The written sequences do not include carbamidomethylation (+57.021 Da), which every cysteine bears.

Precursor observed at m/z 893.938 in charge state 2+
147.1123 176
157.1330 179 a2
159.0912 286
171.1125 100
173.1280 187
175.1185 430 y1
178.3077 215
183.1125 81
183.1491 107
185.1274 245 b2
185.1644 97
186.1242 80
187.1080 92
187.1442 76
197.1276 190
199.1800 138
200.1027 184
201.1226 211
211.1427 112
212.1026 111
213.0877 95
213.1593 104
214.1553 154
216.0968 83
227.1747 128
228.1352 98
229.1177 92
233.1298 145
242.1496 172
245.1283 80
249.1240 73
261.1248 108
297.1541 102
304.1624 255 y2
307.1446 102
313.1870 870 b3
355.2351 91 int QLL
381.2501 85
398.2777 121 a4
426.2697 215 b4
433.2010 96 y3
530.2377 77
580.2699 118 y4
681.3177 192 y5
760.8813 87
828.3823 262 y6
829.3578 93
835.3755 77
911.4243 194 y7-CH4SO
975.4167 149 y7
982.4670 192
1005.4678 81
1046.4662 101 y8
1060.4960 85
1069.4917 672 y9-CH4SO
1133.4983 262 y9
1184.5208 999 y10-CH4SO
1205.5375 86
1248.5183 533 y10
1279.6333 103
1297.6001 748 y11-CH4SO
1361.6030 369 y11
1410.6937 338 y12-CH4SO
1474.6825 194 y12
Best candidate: LAQLLDSAM(ox)FTFEER
ID confidence: secure
Modified residues: oxidation on M9; Formula: C79H123N19O26S; Matched intensity: 61%; Bonds covered: 13 of 14; Observed mass: 1785.861 Da; Order taken from the database: L1-A2

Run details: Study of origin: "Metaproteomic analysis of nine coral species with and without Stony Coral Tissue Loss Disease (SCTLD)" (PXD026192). Sample conditions: organism: Meandrina meandrites; material: coral nubbin (tissue with skeleton). The sample was digested using trypsin. Mass spectrometer used: Orbitrap Fusion Lumos.